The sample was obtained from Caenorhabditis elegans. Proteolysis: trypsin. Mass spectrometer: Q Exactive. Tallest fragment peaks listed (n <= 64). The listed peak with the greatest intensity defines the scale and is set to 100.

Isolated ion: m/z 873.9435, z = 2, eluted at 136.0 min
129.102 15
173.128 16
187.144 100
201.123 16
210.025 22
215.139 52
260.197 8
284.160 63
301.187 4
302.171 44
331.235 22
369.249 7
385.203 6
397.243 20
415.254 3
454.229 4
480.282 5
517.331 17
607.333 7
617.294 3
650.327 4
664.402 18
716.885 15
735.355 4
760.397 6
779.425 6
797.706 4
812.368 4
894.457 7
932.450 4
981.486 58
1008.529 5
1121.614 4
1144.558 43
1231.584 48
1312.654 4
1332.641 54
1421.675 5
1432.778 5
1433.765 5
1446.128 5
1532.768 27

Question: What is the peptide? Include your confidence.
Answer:
1. TISLTSYSDDFSVALK (99%)

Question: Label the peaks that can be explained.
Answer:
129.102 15 y1-H2O
173.128 16 IS-CO internal
187.144 100 a2
201.123 16 IS internal
210.025 22 ?
215.139 52 b2
260.197 8 y2
284.160 63 b3-H2O
301.187 4 ?
302.171 44 b3
331.235 22 y3
369.249 7 ?
385.203 6 ?
397.243 20 b4-H2O
415.254 3 b4
454.229 4 ?
480.282 5 ?
517.331 17 y5
607.333 7 ?
617.294 3 ?
650.327 4 ?
664.402 18 y6
716.885 15 ?
735.355 4 ?
760.397 6 ?
779.425 6 y7
797.706 4 ?
812.368 4 ?
894.457 7 y8
932.450 4 ?
981.486 58 y9
1008.529 5 ?
1121.614 4 ?
1144.558 43 y10
1231.584 48 y11
1312.654 4 ?
1332.641 54 y12
1421.675 5 ?
1432.778 5 ?
1433.765 5 ?
1446.128 5 ?
1532.768 27 ?

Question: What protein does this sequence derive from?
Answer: Hypoxia up-regulated protein 1 (CELE_T24H7.2, Q22758), residues 473 to 488.

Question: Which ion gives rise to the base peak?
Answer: The m/z 187.144 peak is a2, meaning the first 2 residues (TI), charge 1+, minus CO.

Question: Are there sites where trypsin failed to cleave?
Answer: No site was missed.

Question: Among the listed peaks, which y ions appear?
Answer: y2, y3, y5, y6, y7, y8, y9, y10, y11 and y12.